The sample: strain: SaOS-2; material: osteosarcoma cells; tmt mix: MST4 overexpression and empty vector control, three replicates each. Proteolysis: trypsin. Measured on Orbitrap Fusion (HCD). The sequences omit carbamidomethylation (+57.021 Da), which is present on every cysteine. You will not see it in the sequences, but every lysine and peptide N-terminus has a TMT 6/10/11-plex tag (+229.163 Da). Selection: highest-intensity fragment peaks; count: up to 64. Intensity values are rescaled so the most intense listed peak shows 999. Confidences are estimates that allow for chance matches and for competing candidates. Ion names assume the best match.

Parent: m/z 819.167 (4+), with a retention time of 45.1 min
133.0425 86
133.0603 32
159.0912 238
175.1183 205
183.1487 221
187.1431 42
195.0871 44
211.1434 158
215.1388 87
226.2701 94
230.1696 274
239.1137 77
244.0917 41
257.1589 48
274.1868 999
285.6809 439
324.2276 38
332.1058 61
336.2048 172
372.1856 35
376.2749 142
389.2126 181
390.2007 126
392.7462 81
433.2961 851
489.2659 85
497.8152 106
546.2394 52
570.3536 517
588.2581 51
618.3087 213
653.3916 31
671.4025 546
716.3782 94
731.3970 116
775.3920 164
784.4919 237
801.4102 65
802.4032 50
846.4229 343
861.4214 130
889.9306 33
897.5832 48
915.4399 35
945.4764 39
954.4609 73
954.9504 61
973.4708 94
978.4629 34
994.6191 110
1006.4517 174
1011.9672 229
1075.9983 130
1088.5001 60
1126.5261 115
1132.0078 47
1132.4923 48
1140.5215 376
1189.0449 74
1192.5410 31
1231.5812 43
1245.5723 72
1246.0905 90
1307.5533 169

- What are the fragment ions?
  376.2749 y1, 433.2961 y2, 570.3536 y3, 285.6809 y3^2, 671.4025 y4, 336.2048 y4^2, 784.4919 y5, 392.7462 y5^2, 994.6191 y7, 497.8152 y7^2, 390.2007 b1, 489.2659 b2, 618.3087 b3, 731.3970 b4, 846.4229 b5, 1006.4517 b6, 1192.5410 b7, 1307.5533 b8, 861.4214 b10^2, 889.9306 b11^2, 954.4609 b12^2, 1011.9672 b13^2, 1075.9983 b14^2, 1140.5215 b15^2, 1189.0449 b16^2, 1245.5723 b17^2, 653.3916 y4-H2O, 1132.0078 b15-NH3^2, 978.4629 a6, 183.1487 PI-CO internal, 187.1431 IT-CO internal, 195.0871 HG internal, 211.1434 PI internal, 215.1388 IT internal, 239.1137 TH internal, 244.0917 DQ internal, 324.2276 PII internal, 133.0425 imm(C(cam)), 159.0912 imm(W), 230.1696 tag ion

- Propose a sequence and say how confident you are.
  CVELDCWDGKGEDQEPIITHGK
Probability correct: 99%

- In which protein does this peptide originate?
  1-phosphatidylinositol 4,5-bisphosphate phosphodiesterase beta-4 (PLCB4, Q15147), residues 356 to 377.

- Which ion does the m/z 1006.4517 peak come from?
  Peak m/z 1006.4517 -> b6: the first 6 residues (CVELDC), charge 1+.